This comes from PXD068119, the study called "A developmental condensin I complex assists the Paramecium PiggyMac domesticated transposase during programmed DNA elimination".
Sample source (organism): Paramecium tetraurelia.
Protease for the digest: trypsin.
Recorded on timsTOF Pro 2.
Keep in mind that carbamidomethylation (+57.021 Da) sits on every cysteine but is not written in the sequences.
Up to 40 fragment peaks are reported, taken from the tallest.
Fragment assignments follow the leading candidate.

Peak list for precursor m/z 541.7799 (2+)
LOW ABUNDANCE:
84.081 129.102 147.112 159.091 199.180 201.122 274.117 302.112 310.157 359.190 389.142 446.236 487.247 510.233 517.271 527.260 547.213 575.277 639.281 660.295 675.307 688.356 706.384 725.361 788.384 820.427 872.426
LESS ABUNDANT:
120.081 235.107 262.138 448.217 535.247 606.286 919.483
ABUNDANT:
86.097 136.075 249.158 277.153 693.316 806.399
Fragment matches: y1 = 147.112; y2 = 262.138; y3 = 448.217; y4 = 535.247; y5 = 606.286; y6 = 693.316; y7 = 806.399; y8 = 919.483; b2 = 277.153; y1-H2O = 129.102; y6-H2O = 675.307; y7-H2O = 788.384; a2 = 249.158; internal LS = 201.122; internal SW = 274.117; internal WD = 302.112; internal LSAS = 359.190; internal SWD = 389.142; K-NH3 immonium = 84.081; L/I immonium = 86.097; Y immonium = 136.075; W immonium = 159.091
Matches:
1) YLLSASWDK, 99%
Chemical formula: C51H75N11O15; Theoretical neutral mass: 1081.5444 Da